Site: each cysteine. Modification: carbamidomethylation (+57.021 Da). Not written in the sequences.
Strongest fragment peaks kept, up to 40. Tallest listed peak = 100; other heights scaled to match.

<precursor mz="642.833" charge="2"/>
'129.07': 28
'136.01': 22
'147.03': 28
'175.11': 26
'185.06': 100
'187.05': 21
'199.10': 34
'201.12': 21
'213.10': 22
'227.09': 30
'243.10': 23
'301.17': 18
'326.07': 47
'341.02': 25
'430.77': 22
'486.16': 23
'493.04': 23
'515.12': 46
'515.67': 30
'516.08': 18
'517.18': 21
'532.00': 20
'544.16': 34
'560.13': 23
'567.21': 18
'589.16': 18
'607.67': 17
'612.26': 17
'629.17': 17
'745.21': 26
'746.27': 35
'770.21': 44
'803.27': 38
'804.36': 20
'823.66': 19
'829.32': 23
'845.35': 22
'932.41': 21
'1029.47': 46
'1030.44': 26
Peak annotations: {"y1-H2O": 129.07, "y1": 147.03, "b2": 185.06, "y2-NH3": 243.10, "y4-NH3": 486.16, "y8^2": 515.12, "y6": 803.27, "y6+i": 804.36, "y7": 932.41, "y8": 1029.47, "y8+i": 1030.44}
Suggested sequence: LAAPENWQDLK [99%]
Chemical formula: C58H89N15O18 | Calculated monoisotopic mass: 1283.6510 Da | Share of listed intensity explained: 36% | Cleavages seen: 5 of 10 | Protein: Probable lipid II flippase MurJ (murJ, Q111B6) | Location: 315-325 | Taxon: Trichodesmium erythraeum | Measured neutral mass: 1283.651 Da

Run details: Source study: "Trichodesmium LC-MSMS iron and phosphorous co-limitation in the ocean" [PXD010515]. Sample origin: Trichodesmium erythraeum IMS101. Experimental condition: strain: IMS101. The sample was digested using trypsin. These spectra were measured on Orbitrap Fusion. The fragment scans are low resolution (about ±0.5 m/z).